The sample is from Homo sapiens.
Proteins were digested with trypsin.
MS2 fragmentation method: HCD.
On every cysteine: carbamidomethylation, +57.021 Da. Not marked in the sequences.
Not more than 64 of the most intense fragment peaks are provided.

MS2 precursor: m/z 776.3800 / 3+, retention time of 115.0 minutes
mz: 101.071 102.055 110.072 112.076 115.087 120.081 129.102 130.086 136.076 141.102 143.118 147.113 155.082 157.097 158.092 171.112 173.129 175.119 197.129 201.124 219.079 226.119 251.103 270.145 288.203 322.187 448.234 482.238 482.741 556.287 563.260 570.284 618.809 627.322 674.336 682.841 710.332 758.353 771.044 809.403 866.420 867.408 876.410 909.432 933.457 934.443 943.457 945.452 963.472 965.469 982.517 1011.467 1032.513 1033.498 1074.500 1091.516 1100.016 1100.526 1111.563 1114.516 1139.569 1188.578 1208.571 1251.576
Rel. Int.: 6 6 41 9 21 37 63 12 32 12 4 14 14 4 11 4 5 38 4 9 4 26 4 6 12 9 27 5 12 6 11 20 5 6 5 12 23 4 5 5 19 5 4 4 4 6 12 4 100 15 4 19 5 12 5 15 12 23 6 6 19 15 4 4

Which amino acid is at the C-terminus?
Arginine (R).

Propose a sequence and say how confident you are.
KPCNRPSGLEPQPGVFDCLR (0.90)

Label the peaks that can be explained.
101.071 Imm-Q | 102.055 Imm-E | 120.081 Imm-F | 129.102 internal GV-CO | 143.118 internal GL-CO | 155.082 internal PG | 157.097 internal GV | 158.092 y1-NH3 | 171.112 internal GL | 175.119 y1 | 226.119 internal PQ | 288.203 y2 | 448.234 y3 | 482.238 y8++ | 563.260 y4 | 570.284 b10++ | 618.809 b11++ | 674.336 b12-NH3++ | 682.841 b12++ | 710.332 y5 | 809.403 y6 | 866.420 y7 | 945.452 y8-H2O | 963.472 y8 | 1011.467 b18-H2O++ | 1074.500 y9-NH3 | 1091.516 y9 | 1100.016 y19++ | 1100.526 y19++ iso1 | 1111.563 a10 | 1139.569 b10 | 1188.578 y10

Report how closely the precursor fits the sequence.
The computed m/z is 776.3843; the error is therefore -5.5 ppm.